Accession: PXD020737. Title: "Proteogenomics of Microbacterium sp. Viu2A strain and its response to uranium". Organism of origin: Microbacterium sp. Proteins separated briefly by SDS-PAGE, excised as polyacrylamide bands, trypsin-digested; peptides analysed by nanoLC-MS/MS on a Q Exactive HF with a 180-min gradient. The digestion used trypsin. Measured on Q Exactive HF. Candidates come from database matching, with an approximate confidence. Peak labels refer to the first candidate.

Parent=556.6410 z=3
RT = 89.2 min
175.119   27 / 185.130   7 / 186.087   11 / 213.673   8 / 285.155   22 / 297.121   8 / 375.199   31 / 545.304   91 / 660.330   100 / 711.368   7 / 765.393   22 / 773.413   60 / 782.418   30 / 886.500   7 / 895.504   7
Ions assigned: 175.119 is y1, 185.130 is int AL, 186.087 is int GQ, 285.155 is b3, 375.199 is y3, 545.304 is y5, 660.330 is y6, 765.393 is b8-NH3, 773.413 is y7, 782.418 is b8, 886.500 is y8, 895.504 is b9
Plausible peptides:
- VGQLQGQALLDGLAER (near certain, 99%)
Backbone bonds with an ion: 7 of 15
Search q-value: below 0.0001
Residues whose order the peaks leave open: V1-Q3, L4-A8, G12-L13, A14-E15